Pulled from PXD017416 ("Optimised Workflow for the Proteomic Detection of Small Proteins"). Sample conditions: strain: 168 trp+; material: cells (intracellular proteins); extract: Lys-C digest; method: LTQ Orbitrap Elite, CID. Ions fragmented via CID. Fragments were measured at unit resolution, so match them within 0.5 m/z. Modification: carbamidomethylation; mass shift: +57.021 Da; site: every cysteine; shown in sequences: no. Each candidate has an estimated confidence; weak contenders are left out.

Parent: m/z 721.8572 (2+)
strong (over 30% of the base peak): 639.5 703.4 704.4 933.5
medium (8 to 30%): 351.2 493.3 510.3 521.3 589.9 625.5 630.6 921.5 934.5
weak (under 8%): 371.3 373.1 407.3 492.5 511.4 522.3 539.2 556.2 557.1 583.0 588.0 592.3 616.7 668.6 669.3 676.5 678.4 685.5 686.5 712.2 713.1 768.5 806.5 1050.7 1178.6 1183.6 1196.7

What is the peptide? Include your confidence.
1. MKHLPAQDEQVF [0.99]

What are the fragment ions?
522.3 = y4, 933.5 = y8, 1183.6 = y10, 592.3 = y10++, 510.3 = b4, 678.4 = b6, 806.5 = b7, 921.5 = b8, 1178.6 = b10, 589.9 = b10++, 639.5 = b11++, 493.3 = b4-NH3, 511.4 = b4 M+1, 934.5 = y8 M+1

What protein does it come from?
Serine hydroxymethyltransferase (glyA, P39148), residues 1 to 12.